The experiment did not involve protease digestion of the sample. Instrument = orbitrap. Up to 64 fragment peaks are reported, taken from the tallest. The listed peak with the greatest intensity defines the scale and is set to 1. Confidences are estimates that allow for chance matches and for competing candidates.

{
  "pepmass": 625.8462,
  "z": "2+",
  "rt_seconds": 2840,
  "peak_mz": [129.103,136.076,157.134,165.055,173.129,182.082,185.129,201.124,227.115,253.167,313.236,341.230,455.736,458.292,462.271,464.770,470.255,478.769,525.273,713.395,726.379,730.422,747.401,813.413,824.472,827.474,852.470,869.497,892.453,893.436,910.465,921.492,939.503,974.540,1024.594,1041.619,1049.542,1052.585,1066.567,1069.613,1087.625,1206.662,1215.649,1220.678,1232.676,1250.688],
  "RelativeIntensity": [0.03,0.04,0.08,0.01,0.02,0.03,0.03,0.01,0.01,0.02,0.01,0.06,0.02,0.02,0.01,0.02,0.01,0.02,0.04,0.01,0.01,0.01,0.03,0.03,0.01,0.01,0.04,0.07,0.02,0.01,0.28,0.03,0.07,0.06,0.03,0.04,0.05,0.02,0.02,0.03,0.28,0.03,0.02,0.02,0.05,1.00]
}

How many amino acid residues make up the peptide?
11 residues.

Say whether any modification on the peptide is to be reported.
No modification to report.

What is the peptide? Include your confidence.
1. ALRPSTSRSLY (confident)

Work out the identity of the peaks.
182.082 y1; 726.379 y6; 813.413 y7; 910.465 y8; 455.736 y8^2+; 1066.567 y9; 185.129 b2; 341.230 b3; 713.395 b7; 869.497 b8; 478.769 b9^2+; 1069.613 b10; 892.453 y8-H2O; 893.436 y8-NH3; 1049.542 y9-NH3; 525.273 y9-NH3^2+; 852.470 b8-NH3; 939.503 b9-NH3; 470.255 b9-NH3^2+; 1052.585 b10-NH3; 157.134 a2; 313.236 a3; 1041.619 a10; 1250.688 precursor; 136.076 imm. Y

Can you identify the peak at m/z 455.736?
m/z 455.736 is assigned as y8^2+, that is, the last 8 residues (PSTSRSLY), charge 2+.

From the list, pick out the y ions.
y1, y6, y7, y8 and y9.

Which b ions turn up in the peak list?
b2, b3, b7, b8, b9 and b10.

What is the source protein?
Vimentin (VIM, P08670), residues 43 to 53.